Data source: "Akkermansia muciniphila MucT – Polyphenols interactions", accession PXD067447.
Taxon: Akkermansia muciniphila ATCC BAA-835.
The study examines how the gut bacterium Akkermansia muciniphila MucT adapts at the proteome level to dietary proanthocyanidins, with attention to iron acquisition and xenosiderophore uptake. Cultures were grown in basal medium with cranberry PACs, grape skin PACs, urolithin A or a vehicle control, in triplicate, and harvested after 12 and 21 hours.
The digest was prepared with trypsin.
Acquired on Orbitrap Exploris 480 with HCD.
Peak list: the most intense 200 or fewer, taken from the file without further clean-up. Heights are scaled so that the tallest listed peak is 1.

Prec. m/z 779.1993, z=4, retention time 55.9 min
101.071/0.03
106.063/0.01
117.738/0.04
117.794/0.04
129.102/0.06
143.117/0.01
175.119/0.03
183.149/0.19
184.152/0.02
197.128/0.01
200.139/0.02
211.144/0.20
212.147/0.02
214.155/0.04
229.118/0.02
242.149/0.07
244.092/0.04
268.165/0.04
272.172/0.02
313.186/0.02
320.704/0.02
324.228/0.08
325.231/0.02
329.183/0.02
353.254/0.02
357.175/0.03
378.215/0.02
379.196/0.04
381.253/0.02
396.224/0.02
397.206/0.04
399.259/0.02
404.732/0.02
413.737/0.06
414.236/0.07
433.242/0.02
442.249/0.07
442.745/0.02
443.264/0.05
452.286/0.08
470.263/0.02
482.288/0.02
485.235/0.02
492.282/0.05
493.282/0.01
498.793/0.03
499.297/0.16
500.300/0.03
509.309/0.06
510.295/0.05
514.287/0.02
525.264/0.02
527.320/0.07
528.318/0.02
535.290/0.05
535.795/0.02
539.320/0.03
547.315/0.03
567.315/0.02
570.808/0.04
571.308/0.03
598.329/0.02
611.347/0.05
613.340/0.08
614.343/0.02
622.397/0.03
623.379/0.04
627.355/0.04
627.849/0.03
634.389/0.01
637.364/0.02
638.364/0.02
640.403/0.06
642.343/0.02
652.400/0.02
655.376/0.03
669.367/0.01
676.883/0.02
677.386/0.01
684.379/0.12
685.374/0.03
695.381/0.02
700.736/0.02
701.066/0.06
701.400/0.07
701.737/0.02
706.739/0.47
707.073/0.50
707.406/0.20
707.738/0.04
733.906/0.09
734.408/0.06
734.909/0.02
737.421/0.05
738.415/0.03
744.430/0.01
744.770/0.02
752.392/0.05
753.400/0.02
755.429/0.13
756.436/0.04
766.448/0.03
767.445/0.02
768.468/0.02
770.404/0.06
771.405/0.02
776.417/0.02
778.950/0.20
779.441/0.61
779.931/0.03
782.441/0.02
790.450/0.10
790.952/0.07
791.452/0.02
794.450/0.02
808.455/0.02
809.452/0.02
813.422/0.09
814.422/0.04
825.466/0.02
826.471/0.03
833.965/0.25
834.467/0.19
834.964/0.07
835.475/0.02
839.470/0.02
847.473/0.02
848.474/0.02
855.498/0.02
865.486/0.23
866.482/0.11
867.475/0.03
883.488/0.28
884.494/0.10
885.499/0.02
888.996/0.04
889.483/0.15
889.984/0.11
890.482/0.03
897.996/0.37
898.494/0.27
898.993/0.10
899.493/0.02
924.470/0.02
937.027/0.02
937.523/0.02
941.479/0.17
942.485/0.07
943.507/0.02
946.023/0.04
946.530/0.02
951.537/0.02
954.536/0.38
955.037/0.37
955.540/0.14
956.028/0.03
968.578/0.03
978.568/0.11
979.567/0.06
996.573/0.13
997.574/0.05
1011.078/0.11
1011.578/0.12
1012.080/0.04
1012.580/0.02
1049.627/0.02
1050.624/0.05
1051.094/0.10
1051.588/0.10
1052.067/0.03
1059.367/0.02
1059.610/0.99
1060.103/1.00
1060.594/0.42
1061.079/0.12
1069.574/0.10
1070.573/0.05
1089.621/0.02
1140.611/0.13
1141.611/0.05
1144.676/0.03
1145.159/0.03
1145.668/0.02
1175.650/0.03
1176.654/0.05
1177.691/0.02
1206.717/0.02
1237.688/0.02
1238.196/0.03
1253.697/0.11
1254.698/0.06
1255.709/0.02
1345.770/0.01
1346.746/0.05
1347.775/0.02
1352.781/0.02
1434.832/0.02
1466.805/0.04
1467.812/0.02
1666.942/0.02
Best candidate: QLATLIDAGLPLLQSLNVLAKQEANPNLR (high, 99%)
Intensity explained: 76%
Bonds covered: 25 of 28
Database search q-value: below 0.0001
Observed mass: 3112.768 Da
Stretches of unproven order: Q1-L2, P26-L28
Peak annotations: a(1) (101.071); y(1) (175.119); int(LP-CO) (183.149); int(LP-CO) 13C (184.152); int(AK) (200.139); int(LP) (211.144); int(LP) 13C (212.147); a(2) (214.155); int(ID) (229.118); b(2) (242.149); int(DAG) (244.092); int(GLP) (268.165); b(3) (313.186); int(LPL) (324.228); int(LPL) 13C (325.231); int(LQS) (329.183); int(IDAG) (357.175); b(4)-H2O (396.224); b(4)-NH3 (397.206); int(LATL) (399.259); b(4) (414.236); int(PLLQ) (452.286); y(4) (499.297); y(4) 13C (500.300); b(5)-H2O (509.309); b(5)-NH3 (510.295); b(5) (527.320); y(9) 2+ (535.290); y(9) 2+ 13C (535.795); int(PLLQS) (539.320); y(10) 2+ (570.808); y(10) 2+ 13C (571.308); y(5) (613.340); y(5) 13C (614.343); b(6)-H2O (622.397); b(6)-NH3 (623.379); y(11) 2+ (627.355); b(6) (640.403); int(PLLQSL) (652.400); y(12) 2+ (676.883); y(12) 2+ 13C (677.386); y(6) (684.379); y(19) 3+ (706.739); y(19) 3+ 13C (707.073); y(19) 3+ 13C2 (707.406); y(19) 3+ 13C3 (707.738); y(13) 2+ (733.906); y(13) 2+ 13C (734.408); y(13) 2+ 13C2 (734.909); b(7)-H2O (737.421); y(20) 3+ (744.430); y(20) 3+ 13C (744.770); b(7) (755.429); b(7) 13C (756.436); y(14) 2+ (790.450); y(14) 2+ 13C (790.952); y(14) 2+ 13C2 (791.452); b(8)-H2O (808.455); b(8)-H2O 13C (809.452); y(7) (813.422); y(7) 13C (814.422); y(23) 3+ (825.466); b(8) (826.471); y(15) 2+ (833.965); y(15) 2+ 13C (834.467); y(15) 2+ 13C2 (834.964); a(9) (855.498); b(9)-H2O (865.486); b(9)-H2O 13C (866.482); b(9) (883.488); b(9) 13C (884.494); b(9) 13C2 (885.499); y(16)-H2O 2+ (888.996); y(16)-NH3 2+ (889.483); y(16)-NH3 2+ 13C (889.984); y(16)-NH3 2+ 13C2 (890.482); y(16) 2+ (897.996); y(16) 2+ 13C (898.494); y(16) 2+ 13C2 (898.993); y(16) 2+ 13C3 (899.493); y(8) (941.479); y(8) 13C (942.485); y(17)-NH3 2+ (946.023); y(17)-NH3 2+ 13C (946.530); y(17) 2+ (954.536); y(17) 2+ 13C (955.037); y(17) 2+ 13C2 (955.540); a(10) (968.578); b(10)-H2O (978.568); b(10)-H2O 13C (979.567); b(10) (996.573); b(10) 13C (997.574); y(18) 2+ (1011.078); y(18) 2+ 13C (1011.578); y(18) 2+ 13C2 (1012.080); y(18) 2+ 13C3 (1012.580); y(19)-NH3 2+ (1051.094); y(19)-NH3 2+ 13C (1051.588); y(19) 2+ (1059.610); y(19) 2+ 13C (1060.103); y(9) (1069.574); y(9) 13C (1070.573); y(10) (1140.611); y(10) 13C (1141.611); b(12) (1206.717); y(23) 2+ (1237.688); y(23) 2+ 13C (1238.196); y(11) (1253.697); y(11) 13C (1254.698); y(11) 13C2 (1255.709); b(26)-H2O 2+ (1347.775); y(13) (1466.805); y(13) 13C (1467.812)